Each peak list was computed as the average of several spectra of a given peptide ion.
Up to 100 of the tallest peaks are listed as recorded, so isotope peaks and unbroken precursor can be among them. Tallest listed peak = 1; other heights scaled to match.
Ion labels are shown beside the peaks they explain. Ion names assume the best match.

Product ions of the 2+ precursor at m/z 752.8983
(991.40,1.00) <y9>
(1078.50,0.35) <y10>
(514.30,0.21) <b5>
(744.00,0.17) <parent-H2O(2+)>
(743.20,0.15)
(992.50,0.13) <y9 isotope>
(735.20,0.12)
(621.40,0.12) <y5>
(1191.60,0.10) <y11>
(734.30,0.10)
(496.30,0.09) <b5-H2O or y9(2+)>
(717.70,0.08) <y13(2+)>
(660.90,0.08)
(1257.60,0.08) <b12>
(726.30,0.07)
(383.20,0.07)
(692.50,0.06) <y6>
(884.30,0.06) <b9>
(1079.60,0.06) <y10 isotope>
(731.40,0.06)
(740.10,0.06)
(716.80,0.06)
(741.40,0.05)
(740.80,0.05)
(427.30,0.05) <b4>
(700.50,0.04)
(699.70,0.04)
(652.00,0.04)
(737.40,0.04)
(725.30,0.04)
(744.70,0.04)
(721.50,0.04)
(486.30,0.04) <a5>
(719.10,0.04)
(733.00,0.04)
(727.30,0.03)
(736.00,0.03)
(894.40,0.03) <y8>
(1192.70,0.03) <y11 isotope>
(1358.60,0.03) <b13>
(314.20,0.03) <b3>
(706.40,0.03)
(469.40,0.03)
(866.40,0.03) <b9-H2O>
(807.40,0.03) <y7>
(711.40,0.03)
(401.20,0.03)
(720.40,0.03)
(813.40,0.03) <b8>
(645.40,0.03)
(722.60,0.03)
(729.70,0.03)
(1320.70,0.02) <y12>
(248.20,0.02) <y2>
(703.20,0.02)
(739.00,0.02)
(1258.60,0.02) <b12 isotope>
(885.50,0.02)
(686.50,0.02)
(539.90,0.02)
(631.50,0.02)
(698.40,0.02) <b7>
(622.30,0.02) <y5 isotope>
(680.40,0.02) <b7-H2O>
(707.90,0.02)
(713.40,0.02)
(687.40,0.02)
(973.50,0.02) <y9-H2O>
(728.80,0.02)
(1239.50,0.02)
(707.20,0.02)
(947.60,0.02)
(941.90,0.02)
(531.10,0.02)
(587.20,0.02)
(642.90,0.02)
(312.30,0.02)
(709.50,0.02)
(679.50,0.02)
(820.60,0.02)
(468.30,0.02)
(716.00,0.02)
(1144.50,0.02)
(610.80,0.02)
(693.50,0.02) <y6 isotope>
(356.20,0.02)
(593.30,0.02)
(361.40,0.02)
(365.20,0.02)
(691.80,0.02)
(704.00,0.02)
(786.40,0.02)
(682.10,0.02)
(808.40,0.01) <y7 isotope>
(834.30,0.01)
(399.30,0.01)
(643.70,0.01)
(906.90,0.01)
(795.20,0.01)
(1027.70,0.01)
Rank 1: AIELSPSDAPYITK [almost certain]
Modified residues: none
Molecular formula: C68H109N15O23
Bond coverage: 11 of 13
Protein match: RNA-binding protein involved in heterochromatin assembly dri1 (dri1, O13801)
Protein's organism: Schizosaccharomyces pombe

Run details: The specimen is from Schizosaccharomyces pombe. The spectra were recorded with CID fragmentation. Fragment masses are of low resolution, good to about 0.5 m/z.